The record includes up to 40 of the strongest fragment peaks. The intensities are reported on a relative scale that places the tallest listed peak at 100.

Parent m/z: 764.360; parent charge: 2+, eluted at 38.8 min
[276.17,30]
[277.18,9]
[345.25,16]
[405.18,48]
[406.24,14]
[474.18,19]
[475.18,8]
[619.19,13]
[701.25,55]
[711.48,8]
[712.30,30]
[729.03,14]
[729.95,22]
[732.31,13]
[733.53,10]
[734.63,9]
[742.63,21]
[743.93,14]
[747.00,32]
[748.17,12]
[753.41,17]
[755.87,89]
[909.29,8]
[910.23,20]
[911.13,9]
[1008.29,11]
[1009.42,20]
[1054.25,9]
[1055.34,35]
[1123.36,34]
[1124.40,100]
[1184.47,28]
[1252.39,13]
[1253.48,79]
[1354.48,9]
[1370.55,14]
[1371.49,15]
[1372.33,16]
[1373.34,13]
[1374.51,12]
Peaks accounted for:
| m/z | ion |
|---|---|
| 276.17 | y2 |
| 345.25 | b1 |
| 405.18 | y3 |
| 406.24 | y3 M+1 |
| 474.18 | b2 |
| 619.19 | y5 |
| 747.00 | y6 |
| 748.17 | y6 M+1 |
| 909.29 | b6 |
| 910.23 | y7 |
| 911.13 | y7 M+1 |
| 1008.29 | b7 |
| 1054.25 | y9 |
| 1123.36 | b8 |
| 1252.39 | b9 |
Interpretation: (tmt)-DEGSYQVDETR
Confidence: near certain, 99%
Other possibilities: -
Modified residues: a TMT 6/10/11-plex tag on the N-terminus | Chemical formula: C60[13C]4H99N16[15N]O26 | Monoisotopic mass: 1526.7052 Da | Bonds covered: 8 of 10 | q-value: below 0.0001 | Observed mass: 1526.705 Da | Order not shown by the fragments: G3-S4, T10-R11

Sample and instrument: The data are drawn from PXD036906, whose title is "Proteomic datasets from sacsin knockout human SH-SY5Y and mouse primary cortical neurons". Sample source (organism): Mus musculus. Digested with trypsin. Precursors were fragmented using CID. The fragment scans are low resolution (about ±0.5 m/z).